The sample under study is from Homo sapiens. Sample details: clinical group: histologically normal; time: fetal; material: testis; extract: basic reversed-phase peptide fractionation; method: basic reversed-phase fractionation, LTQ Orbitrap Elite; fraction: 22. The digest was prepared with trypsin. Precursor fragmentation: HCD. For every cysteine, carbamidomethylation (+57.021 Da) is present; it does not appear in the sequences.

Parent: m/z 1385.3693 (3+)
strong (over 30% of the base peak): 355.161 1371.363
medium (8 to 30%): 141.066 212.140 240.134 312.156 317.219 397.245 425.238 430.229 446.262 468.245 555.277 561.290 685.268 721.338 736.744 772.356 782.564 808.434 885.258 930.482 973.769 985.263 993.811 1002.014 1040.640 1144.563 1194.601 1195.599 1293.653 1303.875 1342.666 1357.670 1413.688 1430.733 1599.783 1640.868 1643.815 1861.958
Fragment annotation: y3+ = 317.219, y4+ = 446.262, y5+ = 561.290, y9++ = 430.229, y10+ = 930.482, y12+ = 1194.601, y13+ = 1293.653, y14+ = 1430.733, y16+ = 1640.868, y19++ = 1002.014, y30++ = 1599.783, b1+ = 141.066, b2+ = 240.134, b3+ = 355.161, b4+ = 468.245, b5+ = 555.277, y14-NH3+ = 1413.688, y25-NH3++ = 1357.670, a2+ = 212.140, y12+ M+1 = 1195.599
Best match: (+43.01)-PVDLSKWSGPLSLQEVDEQPQHPLHVTYAGAAVDELGK
ID confidence: probable, 90%
Alternative assignments: nothing close
Chemical formula: C185H285N49O60
Calculated mass: 4153.0756 Da
Share of listed intensity explained: 61%
Bond coverage: 16 of 37
Source protein: Phosphatidylethanolamine-binding protein 1 (PEBP1, P30086)
Location: 2-39
Order not shown by the fragments: K6-S8, G9-Q19, P20-H22, P23-L24, T27-Y28, G30-V33, L36-K38